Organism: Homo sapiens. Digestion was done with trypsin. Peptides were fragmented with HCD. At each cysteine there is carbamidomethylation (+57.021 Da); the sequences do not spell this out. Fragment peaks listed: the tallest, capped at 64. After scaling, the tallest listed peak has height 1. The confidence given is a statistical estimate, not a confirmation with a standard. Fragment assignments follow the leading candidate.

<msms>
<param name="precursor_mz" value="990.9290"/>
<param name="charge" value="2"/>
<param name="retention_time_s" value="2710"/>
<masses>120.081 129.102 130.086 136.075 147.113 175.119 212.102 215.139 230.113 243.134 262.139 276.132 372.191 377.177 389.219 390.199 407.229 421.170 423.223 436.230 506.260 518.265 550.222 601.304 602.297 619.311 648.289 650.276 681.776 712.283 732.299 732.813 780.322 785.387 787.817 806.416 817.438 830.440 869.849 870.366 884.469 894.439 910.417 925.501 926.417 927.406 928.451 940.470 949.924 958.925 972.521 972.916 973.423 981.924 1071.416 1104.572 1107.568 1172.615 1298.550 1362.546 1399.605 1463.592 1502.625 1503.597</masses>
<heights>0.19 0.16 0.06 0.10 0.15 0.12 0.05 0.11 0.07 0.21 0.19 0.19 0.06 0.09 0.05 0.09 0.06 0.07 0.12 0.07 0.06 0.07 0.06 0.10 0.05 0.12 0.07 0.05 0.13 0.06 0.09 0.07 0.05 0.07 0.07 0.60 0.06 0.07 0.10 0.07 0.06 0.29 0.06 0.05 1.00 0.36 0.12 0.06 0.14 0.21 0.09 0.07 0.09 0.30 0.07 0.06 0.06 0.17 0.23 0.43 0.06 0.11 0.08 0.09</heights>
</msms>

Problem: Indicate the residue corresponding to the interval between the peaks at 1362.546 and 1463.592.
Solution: The spacing comes out at 101.046. That corresponds to threonine (T), residue mass 101.048.

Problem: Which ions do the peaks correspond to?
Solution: 147.113 y1 | 262.139 y2 | 712.283 y6 | 1071.416 y9 | 1362.546 y12 | 681.776 y12++ | 1463.592 y13 | 732.299 y13++ | 926.417 y16++ | 243.134 b2 | 390.199 b3 | 518.265 b4 | 619.311 b5 | 129.102 y1-H2O | 130.086 y1-NH3 | 1298.550 y12-CH4SO | 1399.605 y13-CH4SO | 787.817 y14-NH3++ | 372.191 b3-H2O | 601.304 b5-H2O | 215.139 a2 | 958.925 parent-CH4SO++ | 981.924 parent-H2O++ | 212.102 internal QT-H2O | 230.113 internal QT | 276.132 internal FQ | 389.219 internal LFQ | 120.081 Imm-F

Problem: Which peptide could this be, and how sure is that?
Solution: ELFQTPGHTEESM(+15.99)TDDK - 99%